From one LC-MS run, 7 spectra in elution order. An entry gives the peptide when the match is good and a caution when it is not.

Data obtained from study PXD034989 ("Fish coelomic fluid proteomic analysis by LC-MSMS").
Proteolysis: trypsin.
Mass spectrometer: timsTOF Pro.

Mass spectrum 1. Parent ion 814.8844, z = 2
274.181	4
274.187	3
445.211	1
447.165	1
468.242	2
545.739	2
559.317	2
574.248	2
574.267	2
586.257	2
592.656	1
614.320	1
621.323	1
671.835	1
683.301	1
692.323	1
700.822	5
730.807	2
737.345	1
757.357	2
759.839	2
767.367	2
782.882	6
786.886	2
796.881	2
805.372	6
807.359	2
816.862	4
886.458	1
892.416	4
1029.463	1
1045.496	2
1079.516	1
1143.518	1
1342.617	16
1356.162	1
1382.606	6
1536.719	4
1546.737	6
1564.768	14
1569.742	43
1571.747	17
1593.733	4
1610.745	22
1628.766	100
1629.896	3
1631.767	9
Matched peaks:
y2: 274.19
b5-18: 468.24
y5: 559.32
y13-17^2: 692.32
y13^2: 700.82
b7: 737.35
precursor-64^2: 782.88
y8: 892.42
y9: 1029.46
y10-64: 1079.52
y10: 1143.52
precursor: 1628.77
Shortlist:
1. EVGTVNHGEM(+15.99)IGDVR (90%)
Precursor mass error: -5.0 ppm
Share of listed intensity explained: 40%
Bond coverage: 6 of 14

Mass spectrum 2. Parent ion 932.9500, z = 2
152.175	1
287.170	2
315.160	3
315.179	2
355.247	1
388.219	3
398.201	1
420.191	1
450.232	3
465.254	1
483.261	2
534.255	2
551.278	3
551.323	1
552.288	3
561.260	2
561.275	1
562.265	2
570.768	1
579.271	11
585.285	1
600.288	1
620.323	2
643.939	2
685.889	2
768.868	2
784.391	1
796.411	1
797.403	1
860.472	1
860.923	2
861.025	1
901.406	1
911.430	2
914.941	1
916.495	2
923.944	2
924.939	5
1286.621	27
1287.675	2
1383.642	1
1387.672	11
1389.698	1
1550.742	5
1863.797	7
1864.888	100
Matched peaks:
a4: 287.17
b4: 315.16
y4-18: 465.25
y4: 483.26
a6: 551.28
b6-18: 561.26
b6: 579.27
y5: 620.32
y15^2: 860.92
precursor-18^2: 923.94
y11: 1286.62
y12: 1387.67
y13: 1550.74
precursor: 1864.89
Shortlist:
1. GSGIYTPFSATYHHAQK (90%)
Precursor mass error: -2.7 ppm
Share of listed intensity explained: 75%
Bond coverage: 6 of 16

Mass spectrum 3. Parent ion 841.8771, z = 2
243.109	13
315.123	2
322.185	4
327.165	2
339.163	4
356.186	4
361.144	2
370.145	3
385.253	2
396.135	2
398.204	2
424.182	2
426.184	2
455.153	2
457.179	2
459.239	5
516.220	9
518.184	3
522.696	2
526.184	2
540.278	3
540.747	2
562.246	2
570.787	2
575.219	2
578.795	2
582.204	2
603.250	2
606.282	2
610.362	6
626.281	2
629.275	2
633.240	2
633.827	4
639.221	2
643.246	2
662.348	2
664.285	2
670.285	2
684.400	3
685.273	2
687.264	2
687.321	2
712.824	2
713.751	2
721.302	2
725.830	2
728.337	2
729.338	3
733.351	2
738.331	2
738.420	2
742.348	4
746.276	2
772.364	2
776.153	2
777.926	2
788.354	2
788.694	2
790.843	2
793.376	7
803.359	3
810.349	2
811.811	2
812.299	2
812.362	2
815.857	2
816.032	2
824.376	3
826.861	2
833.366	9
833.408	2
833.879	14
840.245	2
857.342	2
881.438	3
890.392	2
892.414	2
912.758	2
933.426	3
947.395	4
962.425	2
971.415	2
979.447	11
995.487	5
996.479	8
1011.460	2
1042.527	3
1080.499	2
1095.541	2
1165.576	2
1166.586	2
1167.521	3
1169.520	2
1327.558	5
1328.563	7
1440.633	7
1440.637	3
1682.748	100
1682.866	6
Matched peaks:
b2: 243.11
y2: 322.19
b3-17: 339.16
b3: 356.19
y3: 459.24
b4: 516.22
y8^2: 540.75
b5: 603.25
y10^2: 664.29
b6-17: 687.26
y6: 793.38
precursor-17^2: 833.37
b7: 890.39
b8: 947.40
y7-17: 962.43
y7: 979.45
y8: 1080.50
y9: 1167.52
y10: 1327.56
y10 isotope: 1328.56
y11: 1440.64
precursor: 1682.75
Shortlist:
1. NQIC(+57.02)STWGNYHFR (99%)
Precursor mass error: -1.4 ppm
Share of listed intensity explained: 50%
Bond coverage: 9 of 12

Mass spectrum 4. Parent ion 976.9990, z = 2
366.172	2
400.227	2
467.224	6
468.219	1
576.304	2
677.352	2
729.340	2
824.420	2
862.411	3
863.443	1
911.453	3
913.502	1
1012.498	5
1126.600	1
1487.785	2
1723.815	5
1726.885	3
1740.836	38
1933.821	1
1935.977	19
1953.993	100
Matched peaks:
y6: 576.30
y7: 677.35
y8: 824.42
y17-17^2: 862.41
y9: 911.45
y10: 1012.50
y17-17: 1723.82
y17: 1740.84
Shortlist:
1. VLPSESNTLTSFTTASAAR (90%)
Precursor mass error: -0.8 ppm
Share of listed intensity explained: 30%
Bond coverage: 6 of 18

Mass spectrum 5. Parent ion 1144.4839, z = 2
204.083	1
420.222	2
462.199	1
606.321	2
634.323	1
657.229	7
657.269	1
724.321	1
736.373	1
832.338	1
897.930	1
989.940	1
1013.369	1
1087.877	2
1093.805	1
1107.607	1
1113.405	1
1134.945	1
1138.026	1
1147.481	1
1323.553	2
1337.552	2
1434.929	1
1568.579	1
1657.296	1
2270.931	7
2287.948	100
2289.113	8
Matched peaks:
y3: 420.22
y5: 606.32
b8-18: 832.34
Shortlist:
1. MGSDVTMQC(+57.02)GSLDNDASVSWK (60%)
2. anything else (40%)

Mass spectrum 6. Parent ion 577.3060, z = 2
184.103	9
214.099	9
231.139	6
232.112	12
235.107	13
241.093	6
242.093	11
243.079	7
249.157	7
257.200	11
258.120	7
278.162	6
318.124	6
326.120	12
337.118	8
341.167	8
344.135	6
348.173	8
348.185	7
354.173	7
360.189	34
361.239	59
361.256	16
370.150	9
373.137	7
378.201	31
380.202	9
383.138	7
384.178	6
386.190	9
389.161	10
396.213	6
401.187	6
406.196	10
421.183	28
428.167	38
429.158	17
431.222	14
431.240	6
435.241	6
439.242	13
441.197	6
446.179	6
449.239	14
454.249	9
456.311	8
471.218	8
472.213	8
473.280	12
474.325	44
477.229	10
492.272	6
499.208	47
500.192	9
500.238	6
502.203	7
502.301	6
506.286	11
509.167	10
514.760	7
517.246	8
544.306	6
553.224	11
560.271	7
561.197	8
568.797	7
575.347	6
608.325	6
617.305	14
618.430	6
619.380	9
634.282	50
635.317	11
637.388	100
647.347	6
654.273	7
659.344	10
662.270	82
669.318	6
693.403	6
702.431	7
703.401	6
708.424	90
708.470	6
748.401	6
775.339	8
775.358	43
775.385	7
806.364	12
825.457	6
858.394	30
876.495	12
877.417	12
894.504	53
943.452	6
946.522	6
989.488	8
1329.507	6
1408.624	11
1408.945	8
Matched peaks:
a2: 232.11
int(AY): 235.11
b2-18: 242.09
b2-17: 243.08
int(WA): 258.12
int(MW): 318.12
int(YIT-18): 360.19
y3: 361.24
int(YIT): 378.20
int(MWA): 389.16
int(WAY): 421.18
b3-18: 428.17
b3-17: 429.16
y7-17^2: 439.24
b3: 446.18
int(AYIT): 449.24
y4-18: 456.31
y4: 474.33
b4-18: 499.21
b4-17: 500.19
precursor-17^2: 568.80
y5-18: 619.38
y5: 637.39
b5-18: 662.27
y6: 708.42
b6-18: 775.36
y7-18: 876.50
y7: 894.50
b8-18: 989.49
Shortlist:
1. QMWAYITIK (99%)
Precursor mass error: -2.3 ppm
Share of listed intensity explained: 56%
Bond coverage: 5 of 8

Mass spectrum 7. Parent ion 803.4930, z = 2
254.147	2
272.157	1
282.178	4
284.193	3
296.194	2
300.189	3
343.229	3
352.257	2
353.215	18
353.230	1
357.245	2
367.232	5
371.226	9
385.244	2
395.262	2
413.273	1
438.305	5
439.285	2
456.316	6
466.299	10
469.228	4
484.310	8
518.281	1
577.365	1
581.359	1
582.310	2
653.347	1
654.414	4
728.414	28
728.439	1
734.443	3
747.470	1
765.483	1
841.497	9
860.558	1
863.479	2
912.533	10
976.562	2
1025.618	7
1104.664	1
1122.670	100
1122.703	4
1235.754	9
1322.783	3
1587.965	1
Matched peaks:
int(ALS-18): 254.15
int(ALS): 272.16
int(PIA): 282.18
b3: 284.19
a4: 343.23
b4-18: 353.22
b4: 371.23
int(ALSL): 385.24
int(LPIA): 395.26
a5: 456.32
b5-18: 466.30
int(PLEE): 469.23
b5: 484.31
y4: 518.28
b6: 581.36
int(PLEEI): 582.31
y6: 728.41
b8-18: 747.47
b8: 765.48
y7: 841.50
b9-18: 860.56
y8: 912.53
y9: 1025.62
y10-18: 1104.66
y10: 1122.67
y11: 1235.75
y12: 1322.78
Shortlist:
1. VALSLPIALPLEEIK (99%)
Precursor mass error: -2.4 ppm
Share of listed intensity explained: 85%
Bond coverage: 8 of 14